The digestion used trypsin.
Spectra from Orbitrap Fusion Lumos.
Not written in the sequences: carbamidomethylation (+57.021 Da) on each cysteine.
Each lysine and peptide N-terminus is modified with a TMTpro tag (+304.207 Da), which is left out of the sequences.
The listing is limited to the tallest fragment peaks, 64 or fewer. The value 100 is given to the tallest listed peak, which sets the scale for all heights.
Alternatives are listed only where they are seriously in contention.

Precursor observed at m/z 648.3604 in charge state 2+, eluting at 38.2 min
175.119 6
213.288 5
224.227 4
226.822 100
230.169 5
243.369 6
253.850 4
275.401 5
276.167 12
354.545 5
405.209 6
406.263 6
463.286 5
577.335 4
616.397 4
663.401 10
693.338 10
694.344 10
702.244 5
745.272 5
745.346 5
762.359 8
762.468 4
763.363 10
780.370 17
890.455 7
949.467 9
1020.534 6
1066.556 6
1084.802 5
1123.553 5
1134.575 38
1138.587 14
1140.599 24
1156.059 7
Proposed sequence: TSAVVEETR
Estimated confidence: 0.99
Molecular formula: C48[13C]7H95N13[15N]2O20; Calculated monoisotopic mass: 1294.7053 Da; Precursor error: +0.7 ppm; Bonds covered: 6 of 8; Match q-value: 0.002
Identified fragments:
175.119 6 y1
213.288 5 ?
224.227 4 ?
226.822 100 ?
230.169 5 ?
243.369 6 ?
253.850 4 ?
275.401 5 ?
276.167 12 y2
354.545 5 ?
405.209 6 y3
406.263 6 b1
463.286 5 ?
577.335 4 ?
616.397 4 ?
663.401 10 b4
693.338 10 ?
694.344 10 ?
702.244 5 ?
745.272 5 ?
745.346 5 ?
762.359 8 ?
762.468 4 b5
763.363 10 ?
780.370 17 ?
890.455 7 y8
949.467 9 ?
1020.534 6 ?
1066.556 6 ?
1084.802 5 ?
1123.553 5 ?
1134.575 38 ?
1138.587 14 ?
1140.599 24 ?
1156.059 7 ?